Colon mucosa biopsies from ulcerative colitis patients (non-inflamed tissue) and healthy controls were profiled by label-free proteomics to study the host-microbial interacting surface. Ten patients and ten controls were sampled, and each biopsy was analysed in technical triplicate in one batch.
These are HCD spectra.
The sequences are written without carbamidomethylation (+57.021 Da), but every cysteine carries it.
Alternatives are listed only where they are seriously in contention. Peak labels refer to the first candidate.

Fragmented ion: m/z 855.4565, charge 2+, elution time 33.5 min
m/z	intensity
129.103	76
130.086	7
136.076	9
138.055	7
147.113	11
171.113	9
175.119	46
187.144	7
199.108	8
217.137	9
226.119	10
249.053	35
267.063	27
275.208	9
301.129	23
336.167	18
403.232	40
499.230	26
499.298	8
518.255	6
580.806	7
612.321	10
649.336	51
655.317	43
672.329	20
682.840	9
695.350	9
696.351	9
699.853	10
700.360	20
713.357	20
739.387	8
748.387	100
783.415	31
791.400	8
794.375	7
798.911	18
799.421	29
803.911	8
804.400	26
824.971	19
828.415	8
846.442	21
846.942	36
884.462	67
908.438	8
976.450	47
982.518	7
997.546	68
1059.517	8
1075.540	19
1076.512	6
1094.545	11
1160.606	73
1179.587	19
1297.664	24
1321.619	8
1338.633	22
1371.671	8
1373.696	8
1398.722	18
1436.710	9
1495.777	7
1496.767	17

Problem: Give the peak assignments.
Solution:
ion	m/z
immonium Y	136.076
internal-TP-CO	171.113
y1	175.119
a2	187.144
internal-TP	199.108
internal-HY	301.129
internal-PTH	336.167
y3	403.232
internal-PTHY	499.230
y4	518.255
y9²⁺	580.806
y10²⁺	649.336
y5	655.317
b6-H2O	695.350
y11²⁺	699.853
b6	713.357
y12-H2O²⁺	739.387
y12²⁺	748.387
y6	783.415
y13²⁺	798.911
precursor-H2O²⁺	846.442
precursor-NH3²⁺	846.942
y7	884.462
y8	997.546
y9	1160.606
y10	1297.664
y11	1398.722
y12	1495.777

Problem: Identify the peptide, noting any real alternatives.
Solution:
1. LTPTHYLTKHDVER [99%]

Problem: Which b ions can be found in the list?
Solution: b6.

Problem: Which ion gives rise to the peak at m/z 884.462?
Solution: m/z 884.462 is due to y7, that is, the last 7 residues (TKHDVER), charge 1+.

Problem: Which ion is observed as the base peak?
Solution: It is y12²⁺ at m/z 748.387: the last 12 residues (PTHYLTKHDVER), charge 2+.

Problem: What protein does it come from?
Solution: Dolichyl-diphosphooligosaccharide--protein glycosyltransferase subunit 2 (RPN2, P04844), residues 23 to 36.